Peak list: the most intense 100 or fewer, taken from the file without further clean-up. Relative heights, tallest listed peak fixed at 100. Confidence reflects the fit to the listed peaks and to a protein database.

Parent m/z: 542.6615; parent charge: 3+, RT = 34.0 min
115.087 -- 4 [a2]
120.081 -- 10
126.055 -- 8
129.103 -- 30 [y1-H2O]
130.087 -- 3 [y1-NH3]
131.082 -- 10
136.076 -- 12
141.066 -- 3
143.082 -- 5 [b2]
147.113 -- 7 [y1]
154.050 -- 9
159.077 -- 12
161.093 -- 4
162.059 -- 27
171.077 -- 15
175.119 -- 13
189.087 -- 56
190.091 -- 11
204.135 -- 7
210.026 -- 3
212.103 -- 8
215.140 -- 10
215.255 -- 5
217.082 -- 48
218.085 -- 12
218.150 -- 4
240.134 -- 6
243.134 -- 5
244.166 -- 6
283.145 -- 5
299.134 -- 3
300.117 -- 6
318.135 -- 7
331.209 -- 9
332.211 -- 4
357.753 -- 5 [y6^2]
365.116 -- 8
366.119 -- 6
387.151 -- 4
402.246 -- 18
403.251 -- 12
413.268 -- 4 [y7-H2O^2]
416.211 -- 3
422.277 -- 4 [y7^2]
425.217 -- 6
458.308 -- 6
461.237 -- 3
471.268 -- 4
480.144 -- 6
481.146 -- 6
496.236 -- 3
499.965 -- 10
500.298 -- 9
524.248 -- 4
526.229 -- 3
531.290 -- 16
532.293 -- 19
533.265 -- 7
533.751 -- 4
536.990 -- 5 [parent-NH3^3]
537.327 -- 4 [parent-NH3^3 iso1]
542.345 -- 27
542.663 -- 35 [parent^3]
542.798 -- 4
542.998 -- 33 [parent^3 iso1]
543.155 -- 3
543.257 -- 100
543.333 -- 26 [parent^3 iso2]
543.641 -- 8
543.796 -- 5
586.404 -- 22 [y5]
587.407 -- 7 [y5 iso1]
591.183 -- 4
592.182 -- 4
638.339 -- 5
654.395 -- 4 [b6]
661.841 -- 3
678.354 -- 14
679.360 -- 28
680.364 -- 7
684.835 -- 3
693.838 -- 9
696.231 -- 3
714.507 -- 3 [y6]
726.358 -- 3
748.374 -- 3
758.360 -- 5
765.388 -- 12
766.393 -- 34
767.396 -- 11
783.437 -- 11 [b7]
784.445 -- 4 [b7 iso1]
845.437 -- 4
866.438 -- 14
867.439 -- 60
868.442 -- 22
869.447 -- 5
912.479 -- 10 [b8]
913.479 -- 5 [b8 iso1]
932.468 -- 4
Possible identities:
- AAIRELEEKGLIRK | highly likely
Chemical formula: C71H128N22O21; Theoretical neutral mass: 1624.9624 Da; Error: +0.1 ppm; Explained intensity: 20%; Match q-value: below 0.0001; Protein match: 40S ribosomal protein S25 (Esi_0090_0028, D8LTW6); Taxon: Ectocarpus siliculosus; Neutral mass: 1624.963 Da; Stretches of unproven order: I3-L6, G10-R13
Likely co-fragmented peptide: SETSFEAGVR (2+), giving 175.119 (y1); 217.082 (b2); 331.209 (y3); 402.246 (y4); 531.290 (y5); 678.354 (y6); 765.388 (y7); 866.438 (y8)

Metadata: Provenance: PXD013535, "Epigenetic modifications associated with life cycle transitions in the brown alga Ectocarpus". The biological material was derived from Ectocarpus siliculosus. Conditions of this sample: strain: Ec32; material: histones from isolated nuclei; extract: acid-extracted histones, SDS-PAGE gel band, protease digest. The proteins had been digested by trypsin. The peptide ions were fragmented by HCD; the mass spectrometer was Q Exactive HF-X.